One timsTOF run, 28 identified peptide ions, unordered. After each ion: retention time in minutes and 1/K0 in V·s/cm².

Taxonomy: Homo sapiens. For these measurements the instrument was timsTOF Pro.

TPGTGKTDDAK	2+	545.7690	4.6	0.872
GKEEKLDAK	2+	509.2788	12.2	0.836
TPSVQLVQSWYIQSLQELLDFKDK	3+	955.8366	108.4	1.121
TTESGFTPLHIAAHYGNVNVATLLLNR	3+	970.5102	85.4	1.064
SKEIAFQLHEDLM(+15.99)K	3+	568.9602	86.4	0.822
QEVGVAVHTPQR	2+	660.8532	27.3	0.980
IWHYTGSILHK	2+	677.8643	39.8	0.991
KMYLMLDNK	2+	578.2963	40.9	0.910
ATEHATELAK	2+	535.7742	7.5	0.867
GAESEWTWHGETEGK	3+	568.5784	38.8	0.812
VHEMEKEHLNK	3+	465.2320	3.1	0.763
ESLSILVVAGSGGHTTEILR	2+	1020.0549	71.4	1.333
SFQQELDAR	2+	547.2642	35.4	0.875
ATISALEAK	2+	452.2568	33.2	0.810
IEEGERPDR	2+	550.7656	12.7	0.849
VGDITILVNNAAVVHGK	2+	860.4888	61.1	1.148
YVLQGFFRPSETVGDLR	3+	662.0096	72.8	0.904
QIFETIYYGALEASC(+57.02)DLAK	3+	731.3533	99.9	0.980
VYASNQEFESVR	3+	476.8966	37.4	0.814
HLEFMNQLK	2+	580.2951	44.0	0.913
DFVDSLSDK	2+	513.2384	48.6	0.858
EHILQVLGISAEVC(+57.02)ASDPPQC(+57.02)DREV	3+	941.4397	75.7	1.030
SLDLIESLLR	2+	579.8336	93.7	0.892
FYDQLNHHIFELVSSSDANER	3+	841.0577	68.0	0.990
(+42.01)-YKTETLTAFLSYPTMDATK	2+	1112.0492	72.3	1.269
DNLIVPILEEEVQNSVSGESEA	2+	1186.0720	105.7	1.239
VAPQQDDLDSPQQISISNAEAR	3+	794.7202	53.3	0.982
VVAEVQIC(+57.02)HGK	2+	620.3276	26.9	0.936